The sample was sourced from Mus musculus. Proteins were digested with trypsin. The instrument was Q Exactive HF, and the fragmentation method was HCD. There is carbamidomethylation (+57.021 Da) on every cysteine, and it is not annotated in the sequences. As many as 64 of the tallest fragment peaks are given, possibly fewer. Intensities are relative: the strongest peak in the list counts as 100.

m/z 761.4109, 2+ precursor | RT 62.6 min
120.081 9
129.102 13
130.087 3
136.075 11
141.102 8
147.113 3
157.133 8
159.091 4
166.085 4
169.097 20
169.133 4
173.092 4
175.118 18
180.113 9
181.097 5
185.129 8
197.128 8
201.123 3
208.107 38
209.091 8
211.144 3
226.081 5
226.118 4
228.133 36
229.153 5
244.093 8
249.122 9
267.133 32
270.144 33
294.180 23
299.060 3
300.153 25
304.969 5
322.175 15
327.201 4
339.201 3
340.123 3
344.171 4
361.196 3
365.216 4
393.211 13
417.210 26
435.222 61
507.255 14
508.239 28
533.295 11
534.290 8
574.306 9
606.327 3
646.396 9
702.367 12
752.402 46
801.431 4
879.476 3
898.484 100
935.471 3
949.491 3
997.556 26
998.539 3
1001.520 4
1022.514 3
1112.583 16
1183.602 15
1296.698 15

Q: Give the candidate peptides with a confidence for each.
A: QPLADVPVQGGVWR
Match confidence: 99%

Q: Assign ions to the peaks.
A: 175.118 = y1, 361.196 = y2, 574.306 = y5, 702.367 = y6, 801.431 = y7, 898.484 = y8, 997.556 = y9, 1112.583 = y10, 1183.602 = y11, 1296.698 = y12, 226.118 = b2, 339.201 = b3, 344.171 = y2-NH3, 208.107 = b2-H2O, 209.091 = b2-NH3, 322.175 = b3-NH3, 393.211 = b4-NH3, 507.255 = b5-H2O, 508.239 = b5-NH3, 606.327 = b6-H2O, 752.402 = precursor-H2O++, 157.133 = int LA-CO, 169.133 = int VP-CO, 185.129 = int LA, 197.128 = int VP, 211.144 = int PL, 228.133 = int VQ, 300.153 = int LAD, 159.091 = Imm-W

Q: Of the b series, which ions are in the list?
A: b2 and b3.

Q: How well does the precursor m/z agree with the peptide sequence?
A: Calculation gives m/z 761.4123, hence an error of -1.8 ppm.

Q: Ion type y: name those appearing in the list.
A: y1, y2, y5, y6, y7, y8, y9, y10, y11 and y12.